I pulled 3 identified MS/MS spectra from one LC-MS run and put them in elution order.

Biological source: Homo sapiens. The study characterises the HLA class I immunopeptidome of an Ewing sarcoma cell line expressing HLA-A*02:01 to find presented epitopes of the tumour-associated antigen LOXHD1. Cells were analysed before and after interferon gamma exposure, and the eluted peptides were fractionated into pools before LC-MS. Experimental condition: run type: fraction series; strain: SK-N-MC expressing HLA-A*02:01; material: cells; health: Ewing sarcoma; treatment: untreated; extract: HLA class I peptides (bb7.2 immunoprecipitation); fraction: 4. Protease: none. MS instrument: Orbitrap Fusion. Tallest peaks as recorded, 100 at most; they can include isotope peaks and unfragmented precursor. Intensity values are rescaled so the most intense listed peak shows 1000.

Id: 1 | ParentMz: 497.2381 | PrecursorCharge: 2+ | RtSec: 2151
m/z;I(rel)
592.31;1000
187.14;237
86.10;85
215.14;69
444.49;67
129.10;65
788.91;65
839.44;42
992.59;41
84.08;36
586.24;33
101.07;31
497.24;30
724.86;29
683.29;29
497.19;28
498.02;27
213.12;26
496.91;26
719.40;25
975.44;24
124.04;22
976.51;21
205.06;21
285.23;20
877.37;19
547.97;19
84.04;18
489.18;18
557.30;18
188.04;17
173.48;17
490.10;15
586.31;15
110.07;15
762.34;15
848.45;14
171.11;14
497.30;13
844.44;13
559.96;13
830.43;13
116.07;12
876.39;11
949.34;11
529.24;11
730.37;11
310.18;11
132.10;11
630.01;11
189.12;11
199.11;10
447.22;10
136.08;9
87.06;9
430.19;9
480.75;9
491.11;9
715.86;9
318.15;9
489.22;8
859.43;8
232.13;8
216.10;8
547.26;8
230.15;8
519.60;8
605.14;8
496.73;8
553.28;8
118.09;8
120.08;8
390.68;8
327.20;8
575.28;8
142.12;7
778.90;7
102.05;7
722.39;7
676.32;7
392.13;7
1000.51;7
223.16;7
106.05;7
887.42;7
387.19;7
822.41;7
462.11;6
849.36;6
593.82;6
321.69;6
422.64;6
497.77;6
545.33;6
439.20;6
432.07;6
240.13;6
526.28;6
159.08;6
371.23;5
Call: GM(ox)LTQNTNV - good
Assignments:
118.09  y1
232.13  y2
447.22  y4
575.28  y5
676.32  y6
205.06  b2
318.15  b3
547.26  b5
762.34  b7
876.39  b8
430.19  y4-NH3
529.24  b5-H2O
84.04  Imm-Q-NH3
86.10  Imm-L/I
87.06  Imm-N
101.07  Imm-Q

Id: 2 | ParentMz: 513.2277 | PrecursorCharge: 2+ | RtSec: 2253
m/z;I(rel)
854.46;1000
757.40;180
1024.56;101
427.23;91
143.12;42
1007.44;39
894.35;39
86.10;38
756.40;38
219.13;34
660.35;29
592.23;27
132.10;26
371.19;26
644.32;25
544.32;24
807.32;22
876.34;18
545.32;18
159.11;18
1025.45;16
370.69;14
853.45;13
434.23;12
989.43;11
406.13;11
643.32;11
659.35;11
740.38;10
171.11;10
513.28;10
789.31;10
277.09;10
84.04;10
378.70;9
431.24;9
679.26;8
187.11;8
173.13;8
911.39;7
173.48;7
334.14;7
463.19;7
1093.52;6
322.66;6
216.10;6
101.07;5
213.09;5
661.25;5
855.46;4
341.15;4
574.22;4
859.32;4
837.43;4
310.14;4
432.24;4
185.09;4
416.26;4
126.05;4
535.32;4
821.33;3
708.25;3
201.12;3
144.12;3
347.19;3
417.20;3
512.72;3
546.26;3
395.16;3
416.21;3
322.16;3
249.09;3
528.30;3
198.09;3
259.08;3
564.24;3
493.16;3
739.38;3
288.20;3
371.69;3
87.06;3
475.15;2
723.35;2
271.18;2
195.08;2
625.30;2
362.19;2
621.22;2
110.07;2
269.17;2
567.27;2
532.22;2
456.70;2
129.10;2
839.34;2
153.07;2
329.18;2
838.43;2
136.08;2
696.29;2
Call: SVM(ox)EESQSL - good
Assignments:
132.10  y1
219.13  y2
347.19  y3
434.23  y4
839.34  y7
187.11  b2
334.14  b3
463.19  b4
592.23  b5
679.26  b6
807.32  b7
894.35  b8
201.12  y2-H2O
329.18  y3-H2O
416.21  y4-H2O
417.20  y4-NH3
821.33  y7-H2O
574.22  b5-H2O
661.25  b6-H2O
789.31  b7-H2O
876.34  b8-H2O
159.11  a2
564.24  a5
1025.45  prec
84.04  Imm-E-H2O
86.10  Imm-L/I
101.07  Imm-Q

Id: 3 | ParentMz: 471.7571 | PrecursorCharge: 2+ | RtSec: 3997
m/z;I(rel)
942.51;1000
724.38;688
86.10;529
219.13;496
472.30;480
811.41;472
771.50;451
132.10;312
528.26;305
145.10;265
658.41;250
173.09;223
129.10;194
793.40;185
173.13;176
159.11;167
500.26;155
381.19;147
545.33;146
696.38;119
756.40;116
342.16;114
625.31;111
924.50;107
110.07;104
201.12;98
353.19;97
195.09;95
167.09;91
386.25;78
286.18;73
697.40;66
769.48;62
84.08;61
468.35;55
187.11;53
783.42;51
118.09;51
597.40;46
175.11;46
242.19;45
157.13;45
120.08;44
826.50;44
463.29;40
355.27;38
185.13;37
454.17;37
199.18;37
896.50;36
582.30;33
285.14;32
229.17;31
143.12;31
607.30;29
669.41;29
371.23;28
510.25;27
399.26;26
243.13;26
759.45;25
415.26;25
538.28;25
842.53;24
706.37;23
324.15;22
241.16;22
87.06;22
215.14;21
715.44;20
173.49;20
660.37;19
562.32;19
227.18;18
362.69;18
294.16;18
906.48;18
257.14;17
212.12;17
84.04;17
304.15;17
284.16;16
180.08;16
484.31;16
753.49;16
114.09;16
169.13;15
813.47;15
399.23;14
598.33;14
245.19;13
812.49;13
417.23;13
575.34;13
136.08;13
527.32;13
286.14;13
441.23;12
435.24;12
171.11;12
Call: SVGHFPVSI - firm
Assignments:
132.10  y1
219.13  y2
415.26  y4
562.32  y5
756.40  y7
187.11  b2
381.19  b4
528.26  b5
625.31  b6
724.38  b7
362.69  b7 2+
811.41  b8
114.09  y1-H2O
201.12  y2-H2O
510.25  b5-H2O
607.30  b6-H2O
304.15  b6-H2O 2+
706.37  b7-H2O
793.40  b8-H2O
159.11  a2
353.19  a4
500.26  a5
696.38  a7
783.42  a8
942.51  prec
167.09  GH-CO internal
195.09  GH internal
257.14  HF-CO internal
284.16  PVS internal
285.14  HF internal
294.16  VGH internal
342.16  GHF internal
441.23  VGHF internal
86.10  Imm-L/I
110.07  Imm-H
120.08  Imm-F
286.14  HF internal 13C
Looks chimeric with: TALLKIEGV (2+, m/z 472.30): y1 118.09, b2 173.09, y2 175.11, b3 286.18, b4 399.26, y4 417.23, y5 545.33, y6 658.41, b7 769.48, y7 771.50, b8 826.50, y8 842.53